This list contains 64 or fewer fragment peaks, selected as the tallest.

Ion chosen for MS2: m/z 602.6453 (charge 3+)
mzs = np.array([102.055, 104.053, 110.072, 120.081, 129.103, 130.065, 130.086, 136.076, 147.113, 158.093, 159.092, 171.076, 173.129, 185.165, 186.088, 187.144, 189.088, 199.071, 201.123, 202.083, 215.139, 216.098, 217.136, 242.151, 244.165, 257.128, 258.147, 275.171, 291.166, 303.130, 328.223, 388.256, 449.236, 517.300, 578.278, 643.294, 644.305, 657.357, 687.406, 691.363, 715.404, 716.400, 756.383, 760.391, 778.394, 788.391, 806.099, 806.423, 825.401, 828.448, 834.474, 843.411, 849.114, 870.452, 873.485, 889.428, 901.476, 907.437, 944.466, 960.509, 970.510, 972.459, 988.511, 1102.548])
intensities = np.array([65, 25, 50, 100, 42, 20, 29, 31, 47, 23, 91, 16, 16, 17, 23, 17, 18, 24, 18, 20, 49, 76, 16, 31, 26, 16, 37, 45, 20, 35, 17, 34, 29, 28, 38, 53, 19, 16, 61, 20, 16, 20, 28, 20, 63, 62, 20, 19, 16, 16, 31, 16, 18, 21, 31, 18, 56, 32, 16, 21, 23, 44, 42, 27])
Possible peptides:
1) (pyro)-QFNRNLSEFGLIQEK, firm
Modified residues: cyclisation to pyroglutamate on the N-terminus
Molecular formula: C81H124N22O25
Calculated mass: 1804.9108 Da
Cleavages seen: 7 of 14
Taxon: Mus musculus
Precursor neutral mass: 1804.914 Da
What each peak is: y1 147.11, y4 517.30, y6 687.41, y7 834.47, b5 643.29, b6 756.38, b7 843.41, b8 972.46, y1-H2O 129.10, y1-NH3 130.09, y2-H2O 258.15, b7-H2O 825.40, a8 944.47, Imm-E 102.06, Imm-F 120.08

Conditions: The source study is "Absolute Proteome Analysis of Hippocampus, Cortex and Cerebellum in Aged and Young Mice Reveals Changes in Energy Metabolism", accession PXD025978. Organism of origin: Mus musculus. Sample details: strain: C57BL/10J; extract: SDS lysate, MED FASP LysC and trypsin digest. Protein digestion was performed with trypsin. Note that the data were acquired on Q Exactive HF with HCD fragmentation.